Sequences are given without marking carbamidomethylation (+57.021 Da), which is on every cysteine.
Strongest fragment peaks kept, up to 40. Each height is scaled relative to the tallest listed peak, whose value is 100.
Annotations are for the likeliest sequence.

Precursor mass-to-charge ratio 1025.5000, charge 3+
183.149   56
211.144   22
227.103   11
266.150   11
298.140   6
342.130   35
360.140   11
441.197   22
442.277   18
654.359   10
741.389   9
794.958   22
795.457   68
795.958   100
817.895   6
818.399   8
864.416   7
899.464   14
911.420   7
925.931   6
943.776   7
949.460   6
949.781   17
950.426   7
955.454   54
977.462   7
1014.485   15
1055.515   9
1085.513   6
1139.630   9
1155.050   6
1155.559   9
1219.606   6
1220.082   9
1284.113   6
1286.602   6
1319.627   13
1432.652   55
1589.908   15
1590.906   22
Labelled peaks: y4 (442.28); y6 (654.36); y7 (741.39); y9 (899.46); y10 (1014.49); y11 (1085.51); y13 (1286.60); y18 2+ (864.42); y20 2+ (977.46); y21 2+ (1055.52); y23 2+ (1155.05); y25 2+ (1284.11); y26 2+ (1319.63); y28 2+ (1432.65); y28 3+ (955.45); b2 (211.14); a2 (183.15); internal-PEA (298.14); y23 2+ iso1 (1155.56)
Best match: PIPEAEEAQRPEPVGTSSNADSASPDLGPR - 90%
Modified residues: none
Chemical formula: C128H204N38O50
Monoisotopic mass: 3073.4588 Da
Error: +6.3 ppm
Protein: Epidermal growth factor receptor kinase substrate 8-like protein 1 (EPS8L1, Q8TE68)
Protein's organism: Homo sapiens
Observed mass: 3073.478 Da

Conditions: The sample is from Homo sapiens. Enzyme: trypsin. Frag. method: HCD.